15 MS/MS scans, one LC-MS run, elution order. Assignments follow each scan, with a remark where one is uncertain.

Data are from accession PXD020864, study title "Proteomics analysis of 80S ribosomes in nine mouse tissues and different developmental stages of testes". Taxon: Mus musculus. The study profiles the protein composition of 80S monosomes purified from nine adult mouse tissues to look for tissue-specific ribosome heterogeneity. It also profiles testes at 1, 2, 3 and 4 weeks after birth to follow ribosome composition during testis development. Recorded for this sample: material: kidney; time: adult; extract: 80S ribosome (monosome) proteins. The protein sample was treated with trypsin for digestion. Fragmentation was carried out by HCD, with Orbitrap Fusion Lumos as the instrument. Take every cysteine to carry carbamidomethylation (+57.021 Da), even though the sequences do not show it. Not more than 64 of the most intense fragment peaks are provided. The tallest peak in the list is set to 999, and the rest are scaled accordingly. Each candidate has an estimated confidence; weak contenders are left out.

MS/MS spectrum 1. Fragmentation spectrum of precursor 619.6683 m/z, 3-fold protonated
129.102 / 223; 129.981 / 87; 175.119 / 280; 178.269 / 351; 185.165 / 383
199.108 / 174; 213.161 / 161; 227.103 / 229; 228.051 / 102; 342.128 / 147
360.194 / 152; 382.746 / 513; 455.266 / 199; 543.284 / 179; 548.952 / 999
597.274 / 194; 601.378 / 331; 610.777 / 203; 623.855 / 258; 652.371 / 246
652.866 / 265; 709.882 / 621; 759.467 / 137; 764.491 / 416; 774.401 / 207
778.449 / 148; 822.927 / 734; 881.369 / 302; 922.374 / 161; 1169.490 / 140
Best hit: VIPEN(+0.98)GPAAQDPHKVKR 0.90
Modifications: deamidation on N5 | Intensity explained: 63%
Fragment ions: y1 at 175.119; a2 at 185.165; int(PE-CO) at 199.108; b2 at 213.161; int(PE) at 227.103; int(PEN(+0.98)) at 342.128; y6 2+ at 382.746; y15 3+ at 548.952; y11 2+ at 623.855; y12 2+ at 652.371; y13 2+ at 709.882; y6 at 764.491; y14 2+ at 774.401; y15 2+ at 822.927

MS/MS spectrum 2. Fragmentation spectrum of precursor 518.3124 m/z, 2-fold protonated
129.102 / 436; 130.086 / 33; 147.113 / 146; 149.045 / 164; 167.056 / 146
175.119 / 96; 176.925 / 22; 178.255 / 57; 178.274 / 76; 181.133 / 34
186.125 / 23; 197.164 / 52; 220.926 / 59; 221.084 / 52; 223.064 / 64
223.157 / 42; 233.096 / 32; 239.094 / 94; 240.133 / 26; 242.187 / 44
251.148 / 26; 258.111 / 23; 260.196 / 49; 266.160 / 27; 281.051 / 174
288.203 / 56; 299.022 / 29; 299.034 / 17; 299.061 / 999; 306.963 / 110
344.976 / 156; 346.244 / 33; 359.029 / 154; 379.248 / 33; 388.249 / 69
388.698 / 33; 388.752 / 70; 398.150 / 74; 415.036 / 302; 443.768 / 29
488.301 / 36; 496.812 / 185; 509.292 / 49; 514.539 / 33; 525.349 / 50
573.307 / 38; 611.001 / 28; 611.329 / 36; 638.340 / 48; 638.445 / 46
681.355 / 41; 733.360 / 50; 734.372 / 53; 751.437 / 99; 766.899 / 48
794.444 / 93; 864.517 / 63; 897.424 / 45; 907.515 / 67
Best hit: KLIYEK(+43.01)AK 0.30; else K(+43.01)LIYEKAK 0.05; else none of these 0.65
The doubt is over which residue is modified.
Fragment ions under the best match: y1-H2O at 129.102; y1-NH3 at 130.086; y1 at 147.113; b2 at 242.187; y5 at 681.355; y6 at 794.444; y7 at 907.515

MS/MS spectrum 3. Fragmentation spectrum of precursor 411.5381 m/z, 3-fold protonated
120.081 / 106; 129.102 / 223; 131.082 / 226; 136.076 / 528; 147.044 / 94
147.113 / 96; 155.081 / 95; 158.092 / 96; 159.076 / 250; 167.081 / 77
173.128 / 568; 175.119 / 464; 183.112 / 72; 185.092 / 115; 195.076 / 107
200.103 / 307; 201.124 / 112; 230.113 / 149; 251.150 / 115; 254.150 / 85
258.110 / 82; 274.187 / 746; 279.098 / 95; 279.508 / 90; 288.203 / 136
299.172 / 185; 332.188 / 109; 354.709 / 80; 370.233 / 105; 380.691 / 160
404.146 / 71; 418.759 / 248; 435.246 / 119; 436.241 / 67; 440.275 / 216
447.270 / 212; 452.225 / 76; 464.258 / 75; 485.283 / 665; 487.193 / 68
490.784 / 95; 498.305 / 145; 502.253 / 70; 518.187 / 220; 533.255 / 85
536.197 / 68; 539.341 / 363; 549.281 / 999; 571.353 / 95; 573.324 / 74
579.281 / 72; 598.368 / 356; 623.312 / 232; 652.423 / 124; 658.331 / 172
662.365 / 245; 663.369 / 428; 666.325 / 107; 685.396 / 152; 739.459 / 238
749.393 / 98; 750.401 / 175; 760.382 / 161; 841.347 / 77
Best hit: TQATAHSFDVR 0.99
Modifications: none | Intensity explained: 16%
Fragment ions: Imm-F at 120.081; y1-NH3 at 158.092; y1 at 175.119; b2 at 230.113; y2 at 274.187; y6 2+ at 380.691; y9 2+ at 502.253; y5 at 623.312

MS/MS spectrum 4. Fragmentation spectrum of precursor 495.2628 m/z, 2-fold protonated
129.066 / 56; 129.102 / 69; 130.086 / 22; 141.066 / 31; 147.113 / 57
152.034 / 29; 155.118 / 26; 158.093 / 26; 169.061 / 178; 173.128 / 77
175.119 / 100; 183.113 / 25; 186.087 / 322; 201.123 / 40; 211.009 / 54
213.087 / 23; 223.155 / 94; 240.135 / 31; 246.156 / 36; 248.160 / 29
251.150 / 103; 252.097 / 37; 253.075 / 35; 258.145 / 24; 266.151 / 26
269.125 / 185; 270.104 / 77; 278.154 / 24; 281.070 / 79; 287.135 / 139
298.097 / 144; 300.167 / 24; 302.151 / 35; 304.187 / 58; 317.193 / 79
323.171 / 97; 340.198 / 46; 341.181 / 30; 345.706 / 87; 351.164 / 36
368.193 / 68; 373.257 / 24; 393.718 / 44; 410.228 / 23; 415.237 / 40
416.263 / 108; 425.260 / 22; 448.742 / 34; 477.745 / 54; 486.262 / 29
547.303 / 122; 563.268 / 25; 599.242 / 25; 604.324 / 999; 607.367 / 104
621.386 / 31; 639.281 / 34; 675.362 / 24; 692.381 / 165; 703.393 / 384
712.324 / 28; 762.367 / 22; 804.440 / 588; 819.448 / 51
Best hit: GQTVGMVAAR 0.99
Modifications: none | Intensity explained: 64%
Fragment ions: a2 at 158.093; b2-NH3 at 169.061; int(TV-CO) at 173.128; y1 at 175.119; int(TV-H2O) at 183.113; b2 at 186.087; int(TV) at 201.123; int(TVG-H2O) at 240.135; y2 at 246.156; int(TVG) at 258.145; b3-H2O at 269.125; b3 at 287.135; y3-NH3 at 300.167; int(MVA) at 302.151; y3 at 317.193; b4-H2O at 368.193; y8-H2O 2+ at 393.718; y4 at 416.263; precursor-H2O 2+ at 486.262; y5 at 547.303; y6 at 604.324; y7 at 703.393; y8 at 804.440

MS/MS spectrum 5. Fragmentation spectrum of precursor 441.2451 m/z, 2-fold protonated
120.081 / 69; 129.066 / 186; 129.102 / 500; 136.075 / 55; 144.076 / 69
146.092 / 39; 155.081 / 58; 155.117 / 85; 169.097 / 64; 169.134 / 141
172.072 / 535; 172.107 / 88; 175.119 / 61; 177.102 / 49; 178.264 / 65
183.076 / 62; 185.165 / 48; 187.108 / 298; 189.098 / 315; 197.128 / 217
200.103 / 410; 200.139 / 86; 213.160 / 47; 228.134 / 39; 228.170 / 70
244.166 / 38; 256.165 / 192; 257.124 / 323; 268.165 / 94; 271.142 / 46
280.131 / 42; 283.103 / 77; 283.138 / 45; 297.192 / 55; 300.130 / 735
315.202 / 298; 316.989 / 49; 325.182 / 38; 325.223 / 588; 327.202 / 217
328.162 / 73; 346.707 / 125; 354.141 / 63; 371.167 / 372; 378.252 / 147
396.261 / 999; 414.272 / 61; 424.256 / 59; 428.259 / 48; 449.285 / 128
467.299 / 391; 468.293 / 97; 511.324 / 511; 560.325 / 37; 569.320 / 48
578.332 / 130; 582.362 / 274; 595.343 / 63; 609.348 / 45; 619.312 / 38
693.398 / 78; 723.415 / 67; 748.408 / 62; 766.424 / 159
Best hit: (+43.01)-GAQAPVKAP 0.90
Modifications: carbamylation on the N-terminus | Intensity explained: 53%
Fragment ions: a2 at 144.076; y2-H2O at 169.097; b2 at 172.072; y2 at 187.108; y5 2+ at 256.165; int(APV) at 268.165; int(AQA) at 271.142; b3-NH3 at 283.103; y3-H2O at 297.192; b3 at 300.130; y3 at 315.202; int(PVK) at 325.223; b4-NH3 at 354.141; b4 at 371.167; y4-H2O at 396.261; y4 at 414.272; y5 at 511.324; y6 at 582.362; y7-NH3 at 693.398; b8-H2O at 748.408; b8 at 766.424

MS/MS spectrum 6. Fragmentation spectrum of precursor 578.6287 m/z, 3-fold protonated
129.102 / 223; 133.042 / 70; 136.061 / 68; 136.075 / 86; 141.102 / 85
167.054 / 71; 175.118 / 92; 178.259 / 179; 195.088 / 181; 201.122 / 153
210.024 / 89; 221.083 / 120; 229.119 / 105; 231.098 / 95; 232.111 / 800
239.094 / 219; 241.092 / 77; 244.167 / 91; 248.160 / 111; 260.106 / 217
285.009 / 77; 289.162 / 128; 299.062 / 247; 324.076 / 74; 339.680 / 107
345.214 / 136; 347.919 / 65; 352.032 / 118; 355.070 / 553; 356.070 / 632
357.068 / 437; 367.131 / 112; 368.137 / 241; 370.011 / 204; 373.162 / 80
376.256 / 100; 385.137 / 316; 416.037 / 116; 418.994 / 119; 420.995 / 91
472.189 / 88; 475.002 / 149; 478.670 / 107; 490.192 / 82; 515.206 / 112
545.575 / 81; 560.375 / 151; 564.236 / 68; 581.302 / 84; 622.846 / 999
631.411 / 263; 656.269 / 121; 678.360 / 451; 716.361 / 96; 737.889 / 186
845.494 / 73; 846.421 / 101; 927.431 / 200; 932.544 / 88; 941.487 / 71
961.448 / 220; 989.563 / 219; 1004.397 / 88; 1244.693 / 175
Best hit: CVTEPSAGSDVAAIKTK 0.99
Modifications: only the fixed ones | Intensity explained: 41%
Fragment ions: y1-H2O at 129.102; a1 at 133.042; a2 at 232.111; y2 at 248.160; b2 at 260.106; y3 at 376.256; b4-H2O at 472.189; b4 at 490.192; int(PSAGSD) at 515.206; y5 at 560.375; y13 2+ at 622.846; y6 at 631.411; b6-H2O at 656.269; y14-H2O 2+ at 678.360; y15 2+ at 737.889; y8 at 845.494; y9 at 932.544; y10 at 989.563; b10 at 1004.397; y13 at 1244.693

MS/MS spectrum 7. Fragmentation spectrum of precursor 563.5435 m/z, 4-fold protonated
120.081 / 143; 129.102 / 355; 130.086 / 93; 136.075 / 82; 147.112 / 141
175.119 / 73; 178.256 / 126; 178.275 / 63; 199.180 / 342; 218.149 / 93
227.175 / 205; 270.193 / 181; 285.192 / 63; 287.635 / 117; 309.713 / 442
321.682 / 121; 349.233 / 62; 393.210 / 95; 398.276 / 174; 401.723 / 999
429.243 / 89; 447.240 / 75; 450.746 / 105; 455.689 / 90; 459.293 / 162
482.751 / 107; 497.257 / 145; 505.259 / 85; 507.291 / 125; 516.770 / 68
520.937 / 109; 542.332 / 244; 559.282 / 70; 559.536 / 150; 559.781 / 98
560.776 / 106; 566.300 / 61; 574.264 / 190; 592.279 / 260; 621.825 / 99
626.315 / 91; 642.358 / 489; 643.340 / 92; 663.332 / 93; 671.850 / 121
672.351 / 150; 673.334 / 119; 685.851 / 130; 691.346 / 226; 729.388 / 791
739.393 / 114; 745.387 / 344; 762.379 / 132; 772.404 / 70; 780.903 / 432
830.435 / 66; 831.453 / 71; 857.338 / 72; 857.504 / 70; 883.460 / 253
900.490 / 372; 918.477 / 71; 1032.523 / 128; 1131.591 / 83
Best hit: KTCTTVAFT(-18.01)QVNSEDKGALAK 0.85; else none of these 0.15
Modifications: dehydration on T9 | Intensity explained: 44%
Fragment ions: Imm-F at 120.081; y1-H2O at 129.102; y1-NH3 at 130.086; y1 at 147.112; y2 at 218.149; b5-H2O 2+ at 287.635; y9-H2O 2+ at 450.746; y5 at 459.293; y14 3+ at 497.257; y10 2+ at 516.770; y15 3+ at 520.937; precursor-NH3 4+ at 559.282; precursor-NH3 4+ M+1 at 559.536; b10 2+ at 560.776; y11 2+ at 566.300; b5-H2O at 574.264; b5 at 592.279; y12-NH3 2+ at 621.825; y13-NH3 2+ at 663.332; y13 2+ at 671.850; y13 2+ M+1 at 672.351; b6-H2O at 673.334; b6 at 691.346; y14 2+ at 745.387; b7 at 762.379; y15 2+ at 780.903; y16 2+ at 830.435; y8 at 831.453; y9-H2O at 900.490; y9 at 918.477; y10 at 1032.523; y11 at 1131.591

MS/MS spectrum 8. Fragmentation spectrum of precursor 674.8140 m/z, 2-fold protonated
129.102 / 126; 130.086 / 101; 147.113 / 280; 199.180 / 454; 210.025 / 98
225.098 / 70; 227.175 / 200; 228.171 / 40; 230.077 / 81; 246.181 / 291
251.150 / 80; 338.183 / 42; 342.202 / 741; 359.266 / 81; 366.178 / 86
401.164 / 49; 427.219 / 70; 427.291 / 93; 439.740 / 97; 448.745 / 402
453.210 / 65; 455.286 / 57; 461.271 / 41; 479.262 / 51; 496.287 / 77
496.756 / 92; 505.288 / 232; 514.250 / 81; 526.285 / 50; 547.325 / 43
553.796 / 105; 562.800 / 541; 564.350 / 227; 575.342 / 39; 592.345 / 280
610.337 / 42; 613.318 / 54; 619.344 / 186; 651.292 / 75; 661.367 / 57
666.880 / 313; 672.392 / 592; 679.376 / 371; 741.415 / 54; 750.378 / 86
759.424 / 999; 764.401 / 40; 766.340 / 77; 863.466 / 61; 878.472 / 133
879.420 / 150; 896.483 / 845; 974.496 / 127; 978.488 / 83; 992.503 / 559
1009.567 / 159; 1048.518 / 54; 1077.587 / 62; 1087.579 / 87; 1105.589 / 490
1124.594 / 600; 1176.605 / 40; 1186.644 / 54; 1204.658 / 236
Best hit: (+43.01)-EGASEEEINLSK 0.35; else MENHFDDITVK 0.10; else none of these 0.55
The evidence is split between these peptides.
Fragment ions under the best match: y1-H2O at 129.102; y1-NH3 at 130.086; y1 at 147.113; b2 at 230.077; y4 at 461.271; y9 at 1048.518

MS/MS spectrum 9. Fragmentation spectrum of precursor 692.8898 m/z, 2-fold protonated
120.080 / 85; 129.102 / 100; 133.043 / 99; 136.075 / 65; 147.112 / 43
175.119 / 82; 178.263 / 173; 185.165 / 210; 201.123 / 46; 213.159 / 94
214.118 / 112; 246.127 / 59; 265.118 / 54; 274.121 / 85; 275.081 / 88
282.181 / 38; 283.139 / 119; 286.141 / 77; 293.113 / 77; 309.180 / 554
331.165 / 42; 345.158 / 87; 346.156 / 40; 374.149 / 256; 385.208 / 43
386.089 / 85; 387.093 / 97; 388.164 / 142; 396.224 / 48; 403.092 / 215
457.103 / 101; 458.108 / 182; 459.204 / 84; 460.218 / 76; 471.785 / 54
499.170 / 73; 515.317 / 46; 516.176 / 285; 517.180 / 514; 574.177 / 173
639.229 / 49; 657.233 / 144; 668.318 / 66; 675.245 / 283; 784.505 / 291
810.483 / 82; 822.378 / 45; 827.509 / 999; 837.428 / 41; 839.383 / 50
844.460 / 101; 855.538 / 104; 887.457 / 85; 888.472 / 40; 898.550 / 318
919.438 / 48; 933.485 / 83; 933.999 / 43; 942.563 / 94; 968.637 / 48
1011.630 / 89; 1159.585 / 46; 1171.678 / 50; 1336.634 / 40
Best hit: VNCLAPGLIK(+43.01)TR 0.40; else none of these 0.60
Fragment ions: Imm-C(cam) at 133.043; y1 at 175.119; b2 at 214.118; int(LAP) at 282.181; int(CLA) at 345.158; a3 at 346.156; b3 at 374.149; int(NCL) at 388.164; int(NCLA) at 459.204; y7-NH3 at 810.483; y7 at 827.509; y8 at 898.550; y9 at 1011.630

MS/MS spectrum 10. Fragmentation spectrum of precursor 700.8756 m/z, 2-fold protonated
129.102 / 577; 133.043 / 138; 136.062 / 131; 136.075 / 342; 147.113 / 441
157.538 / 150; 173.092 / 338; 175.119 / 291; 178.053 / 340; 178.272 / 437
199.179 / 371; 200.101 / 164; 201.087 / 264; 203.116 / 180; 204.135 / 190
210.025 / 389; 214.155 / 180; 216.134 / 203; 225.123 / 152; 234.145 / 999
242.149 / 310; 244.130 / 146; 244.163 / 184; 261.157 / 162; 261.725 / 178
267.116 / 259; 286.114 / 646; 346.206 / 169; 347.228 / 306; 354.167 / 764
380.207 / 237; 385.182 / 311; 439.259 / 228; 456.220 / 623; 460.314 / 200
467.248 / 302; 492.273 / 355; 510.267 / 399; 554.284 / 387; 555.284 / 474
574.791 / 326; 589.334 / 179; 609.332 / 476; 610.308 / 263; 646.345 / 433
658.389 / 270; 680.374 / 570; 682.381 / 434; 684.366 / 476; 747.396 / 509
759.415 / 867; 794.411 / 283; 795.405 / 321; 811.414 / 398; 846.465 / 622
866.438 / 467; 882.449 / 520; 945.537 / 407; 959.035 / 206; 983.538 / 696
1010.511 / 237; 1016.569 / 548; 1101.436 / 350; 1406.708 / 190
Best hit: (+43.01)-NQVAVVTGGGTGIGK 0.90
Modifications: carbamylation on the N-terminus | Intensity explained: 29%
Fragment ions: y1-H2O at 129.102; y1 at 147.113; y2 at 204.135; b2 at 286.114; b3 at 385.182; b4 at 456.220; b5 at 555.284; y7 at 589.334; y8 at 646.345; y9 at 747.396; b8-H2O at 794.411; b8-NH3 at 795.405; y10 at 846.465; y11 at 945.537; y12 at 1016.569

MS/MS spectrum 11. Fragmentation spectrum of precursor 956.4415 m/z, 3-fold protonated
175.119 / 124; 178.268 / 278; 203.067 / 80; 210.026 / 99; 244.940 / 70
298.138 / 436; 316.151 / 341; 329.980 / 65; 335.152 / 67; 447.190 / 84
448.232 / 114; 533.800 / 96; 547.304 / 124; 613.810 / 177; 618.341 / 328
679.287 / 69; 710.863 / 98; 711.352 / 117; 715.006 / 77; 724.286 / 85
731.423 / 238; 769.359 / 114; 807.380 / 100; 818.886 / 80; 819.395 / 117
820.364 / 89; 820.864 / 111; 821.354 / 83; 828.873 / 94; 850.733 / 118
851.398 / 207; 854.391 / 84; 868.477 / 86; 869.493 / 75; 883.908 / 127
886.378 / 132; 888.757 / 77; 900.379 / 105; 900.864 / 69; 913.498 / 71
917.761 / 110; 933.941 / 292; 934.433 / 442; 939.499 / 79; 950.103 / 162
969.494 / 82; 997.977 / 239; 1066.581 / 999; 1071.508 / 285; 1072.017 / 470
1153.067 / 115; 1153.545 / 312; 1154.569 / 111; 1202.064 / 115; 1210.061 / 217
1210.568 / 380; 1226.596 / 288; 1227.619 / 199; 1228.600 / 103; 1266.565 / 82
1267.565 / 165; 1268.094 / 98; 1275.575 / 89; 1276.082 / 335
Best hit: DSIMNYFKTESEGHCPTHIAVLCR picked at isotope +2 0.95
Modifications: only the fixed ones | Intensity explained: 65%
Fragment ions: y1 at 175.119; b2 at 203.067; b3-H2O at 298.138; b3 at 316.151; y2 at 335.152; b4 at 447.190; y3 at 448.232; y9 2+ at 533.800; y4 at 547.304; y10 2+ at 613.810; y5 at 618.341; y12 2+ at 710.863; b6 at 724.286; y6 at 731.423; y14 2+ at 818.886; y14 2+ M+1 at 819.395; b14 2+ at 820.364; b14 2+ M+1 at 820.864; y21 3+ at 850.733; y7 at 868.477; b15 2+ at 900.379; y16 2+ at 933.941; precursor-NH3 3+ at 950.103; y17 2+ at 997.977; y9 at 1066.581; y18 2+ at 1071.508; y18 2+ M+1 at 1072.017; y19 2+ at 1153.067; y20 2+ at 1210.061; y20 2+ M+1 at 1210.568; y10 at 1226.596; y21-H2O 2+ at 1266.565; y21 2+ at 1275.575; y21 2+ M+1 at 1276.082

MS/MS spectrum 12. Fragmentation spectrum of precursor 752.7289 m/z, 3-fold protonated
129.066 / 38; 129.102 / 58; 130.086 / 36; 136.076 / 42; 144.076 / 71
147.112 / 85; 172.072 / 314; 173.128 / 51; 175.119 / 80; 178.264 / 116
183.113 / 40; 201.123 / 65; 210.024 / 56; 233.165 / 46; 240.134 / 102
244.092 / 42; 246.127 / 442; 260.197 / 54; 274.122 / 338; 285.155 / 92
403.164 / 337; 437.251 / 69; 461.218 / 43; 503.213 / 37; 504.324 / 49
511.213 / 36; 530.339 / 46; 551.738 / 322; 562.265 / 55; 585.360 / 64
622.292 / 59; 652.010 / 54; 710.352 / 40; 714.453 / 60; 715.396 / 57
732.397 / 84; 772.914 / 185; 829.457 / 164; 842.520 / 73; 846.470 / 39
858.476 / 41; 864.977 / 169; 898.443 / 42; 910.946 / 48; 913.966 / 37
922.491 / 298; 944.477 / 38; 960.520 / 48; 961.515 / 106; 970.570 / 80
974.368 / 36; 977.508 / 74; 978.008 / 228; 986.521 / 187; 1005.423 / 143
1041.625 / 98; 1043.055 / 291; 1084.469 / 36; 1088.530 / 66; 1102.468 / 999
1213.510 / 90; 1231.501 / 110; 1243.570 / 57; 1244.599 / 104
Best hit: (+43.01)-QIQDAIDMEKAQQALVQKR 0.90
Modifications: carbamylation on the N-terminus | Intensity explained: 36%
Fragment ions: a1 at 144.076; b1 at 172.072; y1 at 175.119; b2 at 285.155; b4-NH3 at 511.213; y4 at 530.339; y10 2+ at 585.360; y6 at 714.453; y12 2+ at 715.396; y13 2+ at 772.914; y14 2+ at 829.457; y7 at 842.520; y15 2+ at 864.977; y16-NH3 2+ at 913.966; y16 2+ at 922.491; y8 at 970.570; b17 2+ at 977.508; y17-NH3 2+ at 978.008; y17 2+ at 986.521; y9 at 1041.625; y18 2+ at 1043.055

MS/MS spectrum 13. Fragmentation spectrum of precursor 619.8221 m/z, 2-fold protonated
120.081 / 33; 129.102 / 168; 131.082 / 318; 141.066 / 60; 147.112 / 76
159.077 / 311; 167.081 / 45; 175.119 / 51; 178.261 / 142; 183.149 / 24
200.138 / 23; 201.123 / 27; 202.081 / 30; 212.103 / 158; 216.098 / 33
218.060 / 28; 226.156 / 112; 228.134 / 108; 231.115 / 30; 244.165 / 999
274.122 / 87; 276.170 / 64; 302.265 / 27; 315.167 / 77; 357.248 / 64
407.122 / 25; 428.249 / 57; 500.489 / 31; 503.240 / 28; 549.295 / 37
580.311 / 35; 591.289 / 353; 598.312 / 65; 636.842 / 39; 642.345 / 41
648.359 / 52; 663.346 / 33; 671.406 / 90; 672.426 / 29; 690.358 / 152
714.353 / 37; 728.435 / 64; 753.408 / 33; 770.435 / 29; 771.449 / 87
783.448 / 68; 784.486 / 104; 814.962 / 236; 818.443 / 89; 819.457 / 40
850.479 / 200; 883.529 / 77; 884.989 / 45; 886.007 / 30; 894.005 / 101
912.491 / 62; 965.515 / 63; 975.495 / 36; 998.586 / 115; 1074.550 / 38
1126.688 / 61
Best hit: (+43.01)-VMFKVPGFDR 0.80; else none of these 0.20
Fragment ions: Imm-F at 120.081; y1 at 175.119; b2 at 274.122; b4 at 549.295; y5 at 591.289; b5 at 648.359; y6 at 690.358; y7 at 818.443; y8 at 965.515

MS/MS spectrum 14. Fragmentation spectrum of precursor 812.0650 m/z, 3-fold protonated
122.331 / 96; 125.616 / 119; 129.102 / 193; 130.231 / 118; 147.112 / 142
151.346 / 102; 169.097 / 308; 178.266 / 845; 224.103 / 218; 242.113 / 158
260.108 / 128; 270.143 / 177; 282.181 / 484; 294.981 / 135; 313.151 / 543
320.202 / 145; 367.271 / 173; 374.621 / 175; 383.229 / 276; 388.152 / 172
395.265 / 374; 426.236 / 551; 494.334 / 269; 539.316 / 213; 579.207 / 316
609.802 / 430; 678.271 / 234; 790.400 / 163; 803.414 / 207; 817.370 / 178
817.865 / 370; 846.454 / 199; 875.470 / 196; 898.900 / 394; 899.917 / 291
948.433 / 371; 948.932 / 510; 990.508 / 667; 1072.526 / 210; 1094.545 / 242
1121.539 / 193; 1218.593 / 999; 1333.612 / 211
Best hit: (+43.01)-TPALIVYGDQDPMGSSSFQHLK 0.90
Modifications: carbamylation on the N-terminus | Intensity explained: 61%
Fragment ions: y1-H2O at 129.102; y1 at 147.112; int(PA) at 169.097; b2-H2O at 224.103; b2 at 242.113; int(PAL) at 282.181; b3 at 313.151; int(PALI) at 395.265; b4 at 426.236; int(PALIV) at 494.334; b5 at 539.316; y11 2+ at 609.802; y15 2+ at 817.370; y7 at 846.454; y16 2+ at 898.900; y17 2+ at 948.433; y17 2+ M+1 at 948.932; y9 at 990.508; y10 at 1121.539; y11 at 1218.593; y12 at 1333.612

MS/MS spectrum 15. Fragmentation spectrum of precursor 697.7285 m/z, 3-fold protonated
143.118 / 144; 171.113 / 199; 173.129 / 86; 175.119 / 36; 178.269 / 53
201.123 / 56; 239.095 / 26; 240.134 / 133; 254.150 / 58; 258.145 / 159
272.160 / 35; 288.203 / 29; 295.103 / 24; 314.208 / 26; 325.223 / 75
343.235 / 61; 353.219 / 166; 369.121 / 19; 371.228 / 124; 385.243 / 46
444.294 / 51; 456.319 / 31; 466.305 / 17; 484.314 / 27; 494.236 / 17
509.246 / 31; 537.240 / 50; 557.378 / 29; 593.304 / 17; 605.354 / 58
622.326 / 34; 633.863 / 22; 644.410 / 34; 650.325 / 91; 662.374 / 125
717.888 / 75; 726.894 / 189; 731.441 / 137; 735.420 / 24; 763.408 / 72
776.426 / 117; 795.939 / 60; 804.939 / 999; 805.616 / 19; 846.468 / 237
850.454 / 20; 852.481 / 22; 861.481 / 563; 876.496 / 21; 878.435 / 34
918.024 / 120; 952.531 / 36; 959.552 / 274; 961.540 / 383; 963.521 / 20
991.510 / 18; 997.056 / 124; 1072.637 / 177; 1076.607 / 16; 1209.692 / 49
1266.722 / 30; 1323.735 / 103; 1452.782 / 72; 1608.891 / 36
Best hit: ILAQAAAEGVPVRGARN(+0.98)QLR 0.40; else ILAQAAAEGVPVRGARNQ(+0.98)LR 0.20; else none of these 0.40
The doubt is over which residue is modified.
Fragment ions under the best match: y1 at 175.119; y11 2+ at 633.863; y12 2+ at 662.374; y13-H2O 2+ at 717.888; y13 2+ at 726.894; y11 at 1266.722; y12 at 1323.735; y13 at 1452.782